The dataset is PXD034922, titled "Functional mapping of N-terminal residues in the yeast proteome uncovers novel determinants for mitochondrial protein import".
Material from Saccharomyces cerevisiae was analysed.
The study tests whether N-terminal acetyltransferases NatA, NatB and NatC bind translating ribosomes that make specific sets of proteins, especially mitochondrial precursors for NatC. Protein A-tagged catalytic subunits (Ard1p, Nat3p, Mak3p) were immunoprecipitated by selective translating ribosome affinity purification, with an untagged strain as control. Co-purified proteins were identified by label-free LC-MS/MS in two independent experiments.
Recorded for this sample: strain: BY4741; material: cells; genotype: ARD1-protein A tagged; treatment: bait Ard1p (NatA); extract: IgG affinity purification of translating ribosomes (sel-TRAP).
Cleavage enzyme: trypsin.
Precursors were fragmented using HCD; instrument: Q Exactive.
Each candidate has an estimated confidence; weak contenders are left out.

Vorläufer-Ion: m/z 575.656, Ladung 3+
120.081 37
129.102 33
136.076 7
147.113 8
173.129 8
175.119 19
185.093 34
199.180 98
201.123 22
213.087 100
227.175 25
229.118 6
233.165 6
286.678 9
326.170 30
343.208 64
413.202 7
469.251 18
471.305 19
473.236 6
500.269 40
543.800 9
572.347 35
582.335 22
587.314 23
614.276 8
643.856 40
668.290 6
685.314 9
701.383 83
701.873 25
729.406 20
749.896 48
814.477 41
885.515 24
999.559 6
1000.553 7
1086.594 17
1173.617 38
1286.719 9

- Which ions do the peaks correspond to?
  175.119 [y1]; 343.208 [y3]; 471.305 [y4]; 572.347 [y5]; 286.678 [y5++]; 814.477 [y7]; 885.515 [y8]; 999.559 [y9]; 1086.594 [y10]; 543.800 [y10++]; 1173.617 [y11]; 587.314 [y11++]; 1286.719 [y12]; 643.856 [y12++]; 749.896 [y14++]; 500.269 [y14+++]; 227.175 [b2]; 199.180 [a2]; 173.129 [internal LS-CO]; 185.093 [internal PD-CO]; 201.123 [internal LS]; 213.087 [internal PD]; 229.118 [internal DL]; 326.170 [internal LPD]; 413.202 [internal PDLS]; 614.276 [internal PDLSSN]; 1000.553 [y9 iso1]

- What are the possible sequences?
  {"ILPDLSSNALETKPAR": "99%"}